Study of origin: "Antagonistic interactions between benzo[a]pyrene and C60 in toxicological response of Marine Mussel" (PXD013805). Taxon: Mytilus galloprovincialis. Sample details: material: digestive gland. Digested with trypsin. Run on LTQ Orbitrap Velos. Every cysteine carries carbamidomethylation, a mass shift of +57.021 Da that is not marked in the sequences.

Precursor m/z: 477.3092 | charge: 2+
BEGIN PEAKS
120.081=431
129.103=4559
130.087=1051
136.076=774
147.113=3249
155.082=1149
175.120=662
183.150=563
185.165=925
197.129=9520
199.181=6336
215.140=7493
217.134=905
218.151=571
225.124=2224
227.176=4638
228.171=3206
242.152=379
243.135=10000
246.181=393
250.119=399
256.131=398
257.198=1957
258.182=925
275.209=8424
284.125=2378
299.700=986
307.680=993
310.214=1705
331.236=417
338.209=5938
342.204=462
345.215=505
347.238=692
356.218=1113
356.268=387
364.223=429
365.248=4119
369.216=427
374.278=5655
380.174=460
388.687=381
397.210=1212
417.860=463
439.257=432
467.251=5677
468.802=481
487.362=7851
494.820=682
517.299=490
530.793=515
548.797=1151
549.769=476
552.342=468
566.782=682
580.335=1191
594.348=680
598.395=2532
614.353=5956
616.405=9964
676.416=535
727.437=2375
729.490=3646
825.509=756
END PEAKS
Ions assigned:
  147.113 y1+
  275.209 y2+
  374.278 y3+
  487.362 y4+
  616.405 y5+
  729.490 y6+
  365.248 y6++
  225.124 b2+
  338.209 b3+
  467.251 b4+
  580.335 b5+
  129.103 y1-H2O+
  130.087 y1-NH3+
  257.198 y2-H2O+
  258.182 y2-NH3+
  356.268 y3-H2O+
  598.395 y5-H2O+
  299.700 y5-H2O++
  197.129 a2+
  310.214 a3+
  439.257 a4+
  552.342 a5+
  199.181 int LL-CO
  215.140 int LE-CO
  227.176 int LL
  228.171 int VK
  243.135 int LE
  342.204 int EIV
  356.218 int LLE
Best match: (pyro)-QLLEIVKK
Conf.: 0.99
Alternatives: none
Chemical formula: C45H80N10O12 | Calculated monoisotopic mass: 952.5957 Da | Matched intensity: 79% | Protein: S-adenosylmethionine synthase (MGAL_10B001377, A0A8B6BFG4) | Protein positions: 360-367 | Organism: Mytilus galloprovincialis | Measured neutral mass: 952.604 Da